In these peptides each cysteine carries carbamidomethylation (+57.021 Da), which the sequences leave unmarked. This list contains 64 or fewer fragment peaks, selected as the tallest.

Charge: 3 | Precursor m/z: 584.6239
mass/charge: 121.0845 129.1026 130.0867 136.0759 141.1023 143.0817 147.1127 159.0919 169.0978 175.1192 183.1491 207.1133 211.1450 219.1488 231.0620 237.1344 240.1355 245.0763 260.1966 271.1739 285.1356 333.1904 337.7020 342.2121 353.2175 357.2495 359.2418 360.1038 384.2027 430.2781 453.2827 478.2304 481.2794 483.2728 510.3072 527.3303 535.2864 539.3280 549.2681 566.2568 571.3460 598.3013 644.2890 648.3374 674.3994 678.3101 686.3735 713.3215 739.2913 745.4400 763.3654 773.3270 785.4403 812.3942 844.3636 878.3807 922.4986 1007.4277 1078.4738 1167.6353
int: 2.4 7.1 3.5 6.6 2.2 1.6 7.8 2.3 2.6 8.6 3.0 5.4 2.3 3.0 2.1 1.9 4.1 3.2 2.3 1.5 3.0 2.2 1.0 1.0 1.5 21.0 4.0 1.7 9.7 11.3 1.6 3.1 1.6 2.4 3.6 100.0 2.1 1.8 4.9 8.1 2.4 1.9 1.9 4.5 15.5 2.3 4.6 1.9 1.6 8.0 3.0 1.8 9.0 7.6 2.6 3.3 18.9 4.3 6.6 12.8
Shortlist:
1) AYKDAVDDEAFPAALR (99%)
Elemental formula: C78H118N20O26
Error: -1.6 ppm
Order taken from the database: A1-D4, A14-L15
Interpreted peaks: 175.1192 y1 +R, 359.2418 y3 +AL, 430.2781 y4 +A, 527.3303 y5 +P, 674.3994 y6 +F, 337.7020 y6++, 745.4400 y7 +A, 478.2304 b4, 549.2681 b5 +A, 648.3374 b6 +V, 763.3654 b7 +D, 878.3807 b8 +D, 1007.4277 b9 +E, 1078.4738 b10 +A, 271.1739 y2-NH3, 342.2121 y3-NH3, 510.3072 y5-NH3, 207.1133 a2, 141.1023 internal PA-CO, 143.0817 internal AA, 169.0978 internal PA, 231.0620 internal DD, 240.1355 internal PAA, 245.0763 internal DE, 353.2175 internal PAAL, 360.1038 internal DDE, 136.0759 immonium Y

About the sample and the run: Sample origin: Verticillium dahliae JR2. The sample: strain: JR2; material: mycelium; medium: simulated xylem medium; time: 2 days; extract: GFP pull-down eluate. Enzymatic digestion was performed using trypsin. Measured on Q Exactive HF. Fragment peaks have been charge-reduced to 1+ wherever their charge could be determined.